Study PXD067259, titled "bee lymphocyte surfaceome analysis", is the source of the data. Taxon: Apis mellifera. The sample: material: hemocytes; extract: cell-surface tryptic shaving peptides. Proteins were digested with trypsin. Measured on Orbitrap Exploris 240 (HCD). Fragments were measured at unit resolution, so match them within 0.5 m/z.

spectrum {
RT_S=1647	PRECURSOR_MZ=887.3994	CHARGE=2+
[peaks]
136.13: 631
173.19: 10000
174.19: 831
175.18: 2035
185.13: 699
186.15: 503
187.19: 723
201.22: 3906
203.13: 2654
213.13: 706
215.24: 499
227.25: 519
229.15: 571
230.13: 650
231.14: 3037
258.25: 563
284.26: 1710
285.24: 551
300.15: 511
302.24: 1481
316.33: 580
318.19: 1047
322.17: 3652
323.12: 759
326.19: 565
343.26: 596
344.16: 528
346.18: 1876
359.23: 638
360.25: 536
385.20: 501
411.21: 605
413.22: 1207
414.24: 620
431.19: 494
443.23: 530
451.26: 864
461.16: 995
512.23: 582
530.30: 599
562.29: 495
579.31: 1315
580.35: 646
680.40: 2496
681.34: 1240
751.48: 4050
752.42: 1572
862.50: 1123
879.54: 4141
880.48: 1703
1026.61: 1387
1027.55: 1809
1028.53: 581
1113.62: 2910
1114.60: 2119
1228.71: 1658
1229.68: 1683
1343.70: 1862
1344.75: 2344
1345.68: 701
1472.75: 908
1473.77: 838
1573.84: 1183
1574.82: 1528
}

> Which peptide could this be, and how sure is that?
1. SITEDDSFQATQEFR 99%

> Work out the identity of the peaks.
175.18,y1
322.17,y2
451.26,y3
579.31,y4
680.40,y5
751.48,y6
879.54,y7
1026.61,y8
1113.62,y9
1228.71,y10
1343.70,y11
1472.75,y12
1573.84,y13
201.22,b2
302.24,b3
562.29,y4-NH3
862.50,y7-NH3
284.26,b3-H2O
413.22,b4-H2O
173.19,a2
580.35,y4+i
681.34,y5+i
752.42,y6+i
880.48,y7+i
1114.60,y9+i
1473.77,y12+i

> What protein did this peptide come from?
small monomeric GTPase (102656587, A0A7M7IL53), residues 91 to 105.

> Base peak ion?
Ion: a2. m/z: 173.19. Corresponds to the first 2 residues (SI), charge 1+, minus CO.

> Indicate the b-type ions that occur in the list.
b2 and b3.

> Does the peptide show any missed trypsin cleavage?
None present.